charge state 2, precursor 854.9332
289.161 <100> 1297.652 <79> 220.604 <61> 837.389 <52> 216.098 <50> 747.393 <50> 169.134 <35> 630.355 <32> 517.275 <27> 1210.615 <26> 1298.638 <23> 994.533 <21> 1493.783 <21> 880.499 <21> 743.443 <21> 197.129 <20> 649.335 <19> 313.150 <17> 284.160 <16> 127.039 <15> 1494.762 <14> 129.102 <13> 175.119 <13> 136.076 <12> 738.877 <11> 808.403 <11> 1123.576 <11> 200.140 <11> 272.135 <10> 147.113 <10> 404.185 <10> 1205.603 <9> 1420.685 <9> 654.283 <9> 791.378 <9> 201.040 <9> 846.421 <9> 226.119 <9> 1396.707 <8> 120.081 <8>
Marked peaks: y1 +R at 175.119; y2 +N at 289.161; y3 +D at 404.185; y4 +L at 517.275; y5 +I at 630.355; y6 +L at 743.443; y7 +H at 880.499; y8 +N at 994.533; y9 +E at 1123.576; y10 +S at 1210.615; y11 +S at 1297.652; y11++ at 649.335; y12 +V at 1396.707; y13 +P at 1493.783; y13++ at 747.393; b2 +TN at 216.098; b3 +P at 313.150; b13 at 1420.685; y2-NH3 at 272.135; y13-NH3++ at 738.877; p-NH3++ at 846.421; internal PV-CO at 169.134; internal PV at 197.129; internal PVS at 284.160
Matches:
1. TNPVSSENHLILDNR (99%)
Formula: C71H117N23O26 | Calculated mass: 1707.8540 Da | Precursor mass error: -1.3 ppm | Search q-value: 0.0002 | Taxon: Plasmodium falciparum | Order not fixed by the main ion series: T1-N2

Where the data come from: Source species: Plasmodium falciparum 3D7. Sample conditions: genotype: episomal PfRbx1-myc expression; treatment: Myc-Trap immunoprecipitation; extract: anti-Myc immunoprecipitate eluate. The proteins had been digested by trypsin. MS/MS on Q Exactive HF, fragmentation by HCD.